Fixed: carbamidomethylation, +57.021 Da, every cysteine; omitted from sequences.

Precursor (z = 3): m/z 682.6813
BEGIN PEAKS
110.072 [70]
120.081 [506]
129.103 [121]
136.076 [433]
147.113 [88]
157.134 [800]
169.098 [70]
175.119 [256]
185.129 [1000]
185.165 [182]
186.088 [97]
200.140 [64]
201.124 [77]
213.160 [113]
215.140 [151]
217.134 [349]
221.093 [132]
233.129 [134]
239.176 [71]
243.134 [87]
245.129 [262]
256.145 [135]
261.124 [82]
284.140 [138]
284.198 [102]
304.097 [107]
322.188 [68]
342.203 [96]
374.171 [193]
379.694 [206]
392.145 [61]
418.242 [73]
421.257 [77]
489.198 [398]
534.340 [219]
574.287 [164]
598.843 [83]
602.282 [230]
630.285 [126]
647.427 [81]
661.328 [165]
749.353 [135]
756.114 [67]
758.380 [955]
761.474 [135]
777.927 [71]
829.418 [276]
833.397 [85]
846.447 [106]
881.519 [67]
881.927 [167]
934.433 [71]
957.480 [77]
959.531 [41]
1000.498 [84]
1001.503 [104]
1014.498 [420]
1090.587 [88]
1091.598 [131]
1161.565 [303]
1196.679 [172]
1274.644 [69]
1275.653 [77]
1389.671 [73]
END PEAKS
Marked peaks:
ion	m/z
imm(F)	120.081
y1-H2O	129.103
y1	147.113
a2	157.134
int. AP	169.098
b2	185.129
int. LV-CO	185.165
int. GQ	186.088
int. LV	213.160
int. PF-CO	217.134
int. PF	245.129
b3	284.198
int. PFE	374.171
y7 2+	379.694
int. FED	392.145
y3	418.242
int. PFED	489.198
int. PFEDL	602.282
y6	661.328
int. PFEDLF	749.353
y7	758.380
y8	829.418
y15 2+	833.397
y16 2+	881.927
y9	957.480
y10	1014.498
y11	1161.565
y12	1274.644
y12 iso1	1275.653
y13	1389.671
Best candidate: ALVPFEDLFGQAPGGERDK 0.99
Modified residues: none | Chemical formula: C92H140N24O29 | Calculated monoisotopic mass: 2045.0218 Da | Explained intensity: 66% | Observed mass: 2045.022 Da

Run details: The sample: material: SDS-PAGE gel band of immunoprecipitate; treatment: immunoprecipitation with monoclonal antibody; extract: antibody pull-down, in-gel digest. Enzymatic digestion was performed using trypsin. Ion dissociation was performed by HCD.